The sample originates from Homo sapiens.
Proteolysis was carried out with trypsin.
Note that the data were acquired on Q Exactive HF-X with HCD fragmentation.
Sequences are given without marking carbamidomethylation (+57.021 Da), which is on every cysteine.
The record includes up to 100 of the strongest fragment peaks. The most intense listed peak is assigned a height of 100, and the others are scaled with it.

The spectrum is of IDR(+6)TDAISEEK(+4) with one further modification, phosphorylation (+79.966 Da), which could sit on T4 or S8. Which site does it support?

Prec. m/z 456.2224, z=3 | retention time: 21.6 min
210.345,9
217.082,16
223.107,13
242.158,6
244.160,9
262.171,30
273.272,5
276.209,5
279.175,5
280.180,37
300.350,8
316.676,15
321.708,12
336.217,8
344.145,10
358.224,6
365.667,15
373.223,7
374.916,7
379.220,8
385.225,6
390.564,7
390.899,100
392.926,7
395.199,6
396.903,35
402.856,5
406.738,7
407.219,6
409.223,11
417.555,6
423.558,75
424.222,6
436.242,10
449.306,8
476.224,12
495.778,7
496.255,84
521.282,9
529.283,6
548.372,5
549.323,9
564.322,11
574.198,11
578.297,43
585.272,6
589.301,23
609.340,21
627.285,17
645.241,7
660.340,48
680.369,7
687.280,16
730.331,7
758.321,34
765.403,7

The peptide is IDR(+6)T(ph)DAISEEK(+4); the site is T4. It is T4, and not S8, that fits y4+ at 496.255, y5+ at 609.340 and b6+ at 758.321.

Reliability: very high
Fragment annotation: y2+ 280.18, y3+ 409.22, y4+ 496.26, y5+ 609.34, y6+ 680.37, y10++ 627.29, b5+ 687.28, b5++ 344.15, b6+ 758.32, y2-H2O+ 262.17, y10-H3PO4++ 578.30, b5-H3PO4+ 589.30, b6-H3PO4+ 660.34, precursor-H3PO4+++ 423.56, SE internal 217.08, DR(+6)T(ph)D internal 574.20